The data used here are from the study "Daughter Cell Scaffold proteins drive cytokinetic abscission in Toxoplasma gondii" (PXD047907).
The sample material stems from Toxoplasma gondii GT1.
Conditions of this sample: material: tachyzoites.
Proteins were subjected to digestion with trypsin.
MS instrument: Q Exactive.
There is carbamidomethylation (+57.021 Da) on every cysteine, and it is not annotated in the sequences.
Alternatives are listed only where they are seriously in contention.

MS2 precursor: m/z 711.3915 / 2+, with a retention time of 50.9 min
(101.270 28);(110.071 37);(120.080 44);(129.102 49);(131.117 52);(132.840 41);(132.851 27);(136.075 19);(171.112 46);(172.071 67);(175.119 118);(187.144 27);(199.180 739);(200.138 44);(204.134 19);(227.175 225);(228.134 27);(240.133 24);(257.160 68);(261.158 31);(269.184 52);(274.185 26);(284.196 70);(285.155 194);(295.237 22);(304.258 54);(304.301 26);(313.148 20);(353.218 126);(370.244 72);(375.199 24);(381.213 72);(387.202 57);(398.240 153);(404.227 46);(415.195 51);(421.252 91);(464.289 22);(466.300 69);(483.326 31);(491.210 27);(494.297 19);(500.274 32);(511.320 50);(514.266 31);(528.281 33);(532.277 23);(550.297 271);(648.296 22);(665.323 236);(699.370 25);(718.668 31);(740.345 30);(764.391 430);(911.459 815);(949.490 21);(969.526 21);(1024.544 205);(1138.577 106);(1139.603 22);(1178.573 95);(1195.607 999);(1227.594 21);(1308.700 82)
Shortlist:
1) IIGNLFVDEFVR: 0.99
Mods: none | Precursor error: -2.1 ppm | Protein: GMP synthase [glutamine-hydrolyzing] (TGGT1_230450, S7WIM0) | Residues: 351-362 | Protein's organism: Toxoplasma gondii | Measured neutral mass: 1420.768 Da | Residues whose order the peaks leave open: none
Peak annotations:
m/z 1195.607: y(10)
m/z 911.459: y(7)
m/z 199.180: a(2)
m/z 764.391: y(6)
m/z 550.297: y(4)
m/z 665.323: y(5)
m/z 227.175: b(2)
m/z 1024.544: y(8)
m/z 285.155: internal IGN
m/z 398.240: b(4)
m/z 175.119: y(1)
m/z 1138.577: y(9)
m/z 1178.573: y(10)-NH3
m/z 421.252: y(3)
m/z 1308.700: y(11)
m/z 381.213: b(4)-NH3
m/z 370.244: a(4)
m/z 284.196: b(3)
m/z 257.160: y(2)-NH3
m/z 172.071: internal GN
m/z 511.320: b(5)
m/z 171.112: internal IG
m/z 404.227: y(3)-NH3
m/z 120.080: imm. F
m/z 200.138: internal NL-CO
m/z 483.326: a(5)
m/z 261.158: internal LF
m/z 228.134: internal NL
m/z 491.210: internal FVDE
m/z 274.185: y(2)
m/z 375.199: internal NLF
m/z 648.296: y(5)-NH3
m/z 494.297: b(5)-NH3